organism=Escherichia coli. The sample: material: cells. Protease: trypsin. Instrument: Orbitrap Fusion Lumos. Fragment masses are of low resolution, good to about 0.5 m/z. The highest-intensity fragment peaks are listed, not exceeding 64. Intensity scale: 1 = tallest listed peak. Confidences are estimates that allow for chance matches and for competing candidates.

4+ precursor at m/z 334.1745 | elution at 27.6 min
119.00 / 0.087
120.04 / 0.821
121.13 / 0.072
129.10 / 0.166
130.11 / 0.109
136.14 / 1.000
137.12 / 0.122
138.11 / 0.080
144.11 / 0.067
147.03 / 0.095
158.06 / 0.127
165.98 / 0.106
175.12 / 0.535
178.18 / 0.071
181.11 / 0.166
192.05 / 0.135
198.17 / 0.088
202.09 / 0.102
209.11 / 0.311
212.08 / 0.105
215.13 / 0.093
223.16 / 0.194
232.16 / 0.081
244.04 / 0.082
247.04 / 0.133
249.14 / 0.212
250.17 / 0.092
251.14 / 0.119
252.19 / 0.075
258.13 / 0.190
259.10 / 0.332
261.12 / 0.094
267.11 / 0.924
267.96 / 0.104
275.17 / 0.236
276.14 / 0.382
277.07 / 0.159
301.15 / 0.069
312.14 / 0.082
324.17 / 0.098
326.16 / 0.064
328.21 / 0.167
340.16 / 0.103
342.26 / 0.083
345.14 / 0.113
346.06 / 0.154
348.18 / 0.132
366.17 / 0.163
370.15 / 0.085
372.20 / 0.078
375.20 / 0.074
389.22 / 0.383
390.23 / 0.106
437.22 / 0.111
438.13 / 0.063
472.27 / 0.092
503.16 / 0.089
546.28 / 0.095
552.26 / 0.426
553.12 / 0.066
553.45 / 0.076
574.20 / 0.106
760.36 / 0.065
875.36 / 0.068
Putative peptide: AHHLDAHYITR, confident
Modified residues: none; Precursor mass error: +0.1 ppm; Share of listed intensity explained: 41%; Bond coverage: 9 of 10; Observed mass: 1332.669 Da
Fragment assignments:
| m/z | ion |
|---|---|
| 136.14 | immonium Y |
| 175.12 | y1 |
| 552.26 | y4 |
| 389.22 | y3 |
| 276.14 | y2 |
| 259.10 | y2-NH3 |
| 209.11 | b2 |
| 258.13 | y2-H2O |
| 181.11 | a2 |
| 346.06 | b3 |
| 158.06 | y1-NH3 |
| 345.14 | y5++ |
| 574.20 | b5 |
| 390.23 | y3 isotope |
| 875.36 | y7 |
| 553.12 | y4 isotope |
| 760.36 | y6 |